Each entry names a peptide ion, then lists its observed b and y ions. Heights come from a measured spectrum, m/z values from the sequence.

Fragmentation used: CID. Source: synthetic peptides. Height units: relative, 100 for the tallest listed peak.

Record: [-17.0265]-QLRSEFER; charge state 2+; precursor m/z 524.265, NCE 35
<pre>
175.119 <37> = y1
225.123 <6> = b2
304.162 <10> = y2
381.224 <13> = b3
412.206 <4> = y6(2+)
451.230 <69> = y3
468.257 <6> = b4
468.749 <2> = y7(2+)
580.273 <20> = y4
597.299 <63> = b5
667.305 <54> = y5
744.367 <41> = b6
873.410 <100> = b7
</pre>

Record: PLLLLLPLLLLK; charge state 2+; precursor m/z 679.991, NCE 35
<pre>
211.144 <10> = b2
260.197 <14> = y2
324.228 <27> = b3
373.281 <8> = y3
437.312 <43> = b4
461.839 <2> = y8(2+)
486.365 <8> = y4
518.381 <2> = y9(2+)
550.396 <63> = b5
574.923 <1> = y10(2+)
599.449 <5> = y5
631.465 <4> = y11(2+)
663.480 <14> = b6
696.502 <5> = y6
760.533 <6> = b7
809.586 <100> = y7
873.617 <13> = b8
922.670 <57> = y8
986.701 <24> = b9
1035.754 <28> = y9
1099.785 <54> = b10
1148.838 <40> = y10
1212.869 <1> = b11
1261.922 <1> = y11
</pre>

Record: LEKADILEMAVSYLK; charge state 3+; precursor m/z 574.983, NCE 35
<pre>
243.134 <9> = b2
260.197 <4> = y2
305.184 <2> = y5(2+)
335.692 <2> = b6(2+)
340.703 <3> = y6(2+)
371.229 <6> = b3
392.234 <17> = b7(2+)
406.223 <28> = y7(2+)
423.260 <33> = y3
442.266 <3> = b4
456.755 <32> = b8(2+)
470.744 <10> = y8(2+)
510.292 <71> = y4
522.276 <58> = b9(2+)
527.286 <12> = y9(2+)
557.293 <46> = b5
557.794 <55> = b10(2+)
607.328 <27> = b11(2+)
609.361 <100> = y5
641.342 <5> = y11(2+)
650.844 <36> = b12(2+)
670.377 <28> = b6
676.860 <5> = y12(2+)
680.398 <77> = y6
732.376 <23> = b13(2+)
740.908 <18> = y13(2+)
783.461 <27> = b7
788.918 <33> = b14(2+)
805.429 <6> = y14(2+)
811.438 <56> = y7
912.504 <36> = b8
940.481 <27> = y8
1043.544 <3> = b9
1114.581 <3> = b10
</pre>

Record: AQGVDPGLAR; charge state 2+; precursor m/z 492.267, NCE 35
<pre>
175.119 <3> = y1
200.103 <24> = b2
246.156 <5> = y2
257.124 <7> = b3
356.193 <15> = b4
364.208 <5> = y7(2+)
416.262 <2> = y4
456.749 <11> = y9(2+)
471.220 <29> = b5
513.314 <54> = y5
628.341 <45> = y6
727.410 <11> = y7
738.378 <3> = b8
784.431 <100> = y8
809.415 <2> = b9
</pre>

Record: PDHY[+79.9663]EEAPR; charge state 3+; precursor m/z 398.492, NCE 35
<pre>
136.589 <3> = y2(2+)
172.108 <3> = y3(2+)
175.119 <16> = y1
213.087 <4> = b2
236.629 <3> = y4(2+)
272.172 <81> = y2
297.091 <21> = b4(2+)
301.151 <3> = y5(2+)
343.209 <75> = y3
350.146 <35> = b3
361.613 <100> = b5(2+)
422.665 <4> = y6(2+)
426.134 <58> = b6(2+)
461.653 <47> = b7(2+)
472.251 <68> = y4
491.195 <9> = y7(2+)
510.179 <2> = b8(2+)
548.708 <34> = y8(2+)
593.176 <13> = b4
601.294 <15> = y5
722.218 <7> = b5
844.324 <4> = y6
851.261 <6> = b6
922.298 <2> = b7
</pre>

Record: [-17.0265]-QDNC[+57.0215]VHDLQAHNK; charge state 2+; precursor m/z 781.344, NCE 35
<pre>
261.156 <12> = y2
341.109 <12> = b3
355.701 <1> = y6(2+)
369.137 <5> = b6(2+)
398.215 <15> = y3
426.651 <1> = b7(2+)
469.252 <19> = y4
481.744 <15> = y8(2+)
483.193 <2> = b8(2+)
501.140 <26> = b4
531.278 <4> = y9(2+)
547.222 <1> = b9(2+)
582.741 <3> = b10(2+)
597.310 <14> = y5
600.208 <3> = b5
611.293 <11> = y10(2+)
651.270 <20> = b11(2+)
668.315 <79> = y11(2+)
708.292 <100> = b12(2+)
710.394 <58> = y6
737.267 <42> = b6
825.421 <63> = y7
852.294 <68> = b7
962.480 <80> = y8
965.378 <36> = b8
1061.549 <11> = y9
1093.437 <44> = b9
1164.474 <40> = b10
1301.533 <26> = b11
1415.576 <4> = b12
</pre>

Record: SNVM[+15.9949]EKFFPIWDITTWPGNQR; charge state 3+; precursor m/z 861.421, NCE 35
<pre>
417.220 <2> = y3
474.242 <3> = y4
571.295 <100> = y5
605.302 <1> = b10(2+)
687.333 <3> = y11(2+)
698.342 <5> = b11(2+)
705.324 <3> = b6
743.875 <2> = y12(2+)
755.855 <9> = b12(2+)
757.374 <33> = y6
792.402 <5> = y13(2+)
812.397 <17> = b13(2+)
852.392 <21> = b7
913.445 <22> = b15(2+)
939.470 <1> = y15(2+)
959.469 <15> = y8
999.460 <9> = b8
1006.485 <73> = b16(2+)
1055.011 <2> = b17(2+)
1068.039 <2> = y17(2+)
1072.553 <2> = y9
1083.522 <3> = b18(2+)
1096.513 <1> = b9
1140.543 <7> = b19(2+)
1141.557 <3> = y18(2+)
1187.580 <3> = y10
1204.573 <3> = b20(2+)
1209.597 <4> = b10
1395.677 <1> = b11
</pre>

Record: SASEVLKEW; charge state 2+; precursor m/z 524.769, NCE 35
<pre>
159.076 <10> = b2
205.097 <26> = y1
246.108 <7> = b3
334.140 <18> = y2
358.203 <3> = b7(2+)
375.151 <12> = b4
422.724 <3> = b8(2+)
445.735 <59> = y7(2+)
462.235 <81> = y3
474.219 <44> = b5
481.253 <3> = y8(2+)
575.319 <100> = y4
587.304 <47> = b6
674.387 <52> = y5
715.398 <23> = b7
803.430 <16> = y6
844.441 <70> = b8
890.462 <49> = y7
</pre>

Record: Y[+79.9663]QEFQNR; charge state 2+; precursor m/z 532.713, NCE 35
<pre>
175.119 <5> = y1
289.162 <21> = y2
372.096 <69> = b2
411.199 <4> = y6(2+)
417.220 <25> = y3
501.138 <23> = b3
564.289 <50> = y4
648.207 <12> = b4
693.331 <100> = y5
776.265 <13> = b5
890.308 <8> = b6
</pre>

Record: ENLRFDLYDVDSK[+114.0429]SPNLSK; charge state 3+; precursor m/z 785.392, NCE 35
<pre>
234.145 <5> = y2
244.093 <1> = b2
279.666 <1> = y5(2+)
347.229 <7> = y3
444.732 <10> = b7(2+)
461.272 <5> = y4
487.767 <30> = y8(2+)
513.278 <6> = b4
526.264 <6> = b8(2+)
545.280 <18> = y9(2+)
558.325 <55> = y5
583.777 <13> = b9(2+)
594.815 <31> = y10(2+)
633.312 <7> = b10(2+)
645.357 <100> = y6
652.328 <10> = y11(2+)
660.346 <4> = b5
690.825 <9> = b11(2+)
733.860 <5> = y12(2+)
734.341 <10> = b12(2+)
775.373 <13> = b6
790.402 <1> = y13(2+)
855.410 <13> = b13(2+)
887.495 <25> = y7
888.457 <40> = b7
898.926 <15> = b14(2+)
921.449 <4> = y15(2+)
947.453 <3> = b15(2+)
974.527 <29> = y8
999.500 <1> = y16(2+)
1004.474 <6> = b16(2+)
1051.521 <34> = b8
1056.042 <4> = y17(2+)
1061.016 <19> = b17(2+)
1089.553 <46> = y9
1104.532 <11> = b18(2+)
1113.063 <2> = y18(2+)
1166.548 <52> = b9
1188.622 <4> = y10
1265.616 <33> = b10
1303.649 <5> = y11
1380.643 <22> = b11
1466.712 <2> = y12
1467.675 <6> = b12
</pre>

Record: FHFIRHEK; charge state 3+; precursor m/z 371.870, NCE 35
<pre>
147.113 <8> = y1
276.155 <4> = y2
285.135 <57> = b2
341.703 <12> = y5(2+)
351.198 <15> = b5(2+)
413.214 <2> = y3
415.238 <77> = y6(2+)
419.727 <26> = b6(2+)
432.203 <9> = b3
484.248 <100> = b7(2+)
569.315 <2> = y4
682.399 <1> = y5
701.388 <11> = b5
</pre>

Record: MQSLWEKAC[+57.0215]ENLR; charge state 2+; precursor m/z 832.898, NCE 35
<pre>
260.106 <10> = b2
288.203 <4> = y2
347.138 <12> = b3
381.682 <2> = y6(2+)
402.246 <22> = y3
445.729 <6> = y7(2+)
460.222 <4> = b4
487.742 <4> = b8(2+)
510.251 <6> = y8(2+)
531.289 <14> = y4
567.757 <4> = b9(2+)
603.290 <20> = y9(2+)
632.278 <16> = b10(2+)
646.302 <12> = b5
659.832 <30> = y10(2+)
689.300 <8> = b11(2+)
691.319 <52> = y5
703.348 <60> = y11(2+)
762.356 <100> = y6
767.378 <18> = y12(2+)
775.344 <22> = b6
890.451 <96> = y7
903.439 <12> = b7
974.476 <18> = b8
1019.494 <82> = y8
1134.507 <6> = b9
1205.573 <74> = y9
1263.550 <10> = b10
1318.657 <6> = y10
1405.689 <22> = y11
1490.677 <4> = b12
</pre>

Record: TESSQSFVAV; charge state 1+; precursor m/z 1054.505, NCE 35
<pre>
405.162 <5> = b4
435.260 <3> = y4
533.220 <5> = b5
620.252 <7> = b6
737.383 <9> = y7
767.321 <23> = b7
824.415 <4> = y8
866.389 <100> = b8
937.426 <99> = b9
953.457 <1> = y9
</pre>